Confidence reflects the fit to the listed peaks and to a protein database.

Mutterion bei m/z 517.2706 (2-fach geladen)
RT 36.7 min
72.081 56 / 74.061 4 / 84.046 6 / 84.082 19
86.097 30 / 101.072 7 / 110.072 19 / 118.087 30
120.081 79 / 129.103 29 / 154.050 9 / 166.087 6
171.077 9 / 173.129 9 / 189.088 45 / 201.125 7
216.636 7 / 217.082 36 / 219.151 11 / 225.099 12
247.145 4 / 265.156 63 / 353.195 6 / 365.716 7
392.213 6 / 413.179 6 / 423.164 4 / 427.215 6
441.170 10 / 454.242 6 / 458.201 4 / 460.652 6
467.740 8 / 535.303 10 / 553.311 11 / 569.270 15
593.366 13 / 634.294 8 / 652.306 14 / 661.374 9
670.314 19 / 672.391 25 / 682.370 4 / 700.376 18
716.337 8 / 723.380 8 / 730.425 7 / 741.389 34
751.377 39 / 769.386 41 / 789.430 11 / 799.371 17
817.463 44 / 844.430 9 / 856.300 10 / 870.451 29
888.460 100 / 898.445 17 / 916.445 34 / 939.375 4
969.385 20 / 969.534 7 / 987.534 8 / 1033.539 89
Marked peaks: {"imm V": 72.08, "imm T": 74.06, "imm E-18": 84.05, "imm K-17": 84.08, "imm H": 110.07, "y1": 118.09, "imm F": 120.08, "int. TV-28": 173.13, "a2": 189.09, "int. TV": 201.13, "b2": 217.08, "int. SH": 225.10, "y2-18": 247.15, "y2": 265.16, "int. SHK": 353.20, "y6^2": 365.72, "a4": 413.18, "b4-18": 423.16, "b4": 441.17, "int. SHKT": 454.24, "b5": 569.27, "y5": 593.37, "b6-18": 652.31, "b6": 670.31, "y6": 730.43, "a7": 741.39, "b7-18": 751.38, "b7": 769.39, "y7": 817.46, "a8": 888.46, "b8-18": 898.45, "b8": 916.45, "precursor": 1033.54}
Suggested sequence: SESHKTVFV, 0.99
Mods: none
Elemental formula: C46H72N12O15
Theoretical neutral mass: 1032.5240 Da
Error: +2.5 ppm
Explained intensity: 72%
Bond coverage: 7 of 8
Measured neutral mass: 1032.527 Da
Stretches of unproven order: S1-E2

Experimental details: Taxon: Homo sapiens. Sample details: extract: MHC class I immunoprecipitated peptides. No protease step here; the peptides were measured undigested. Note that the instrument was orbitrap.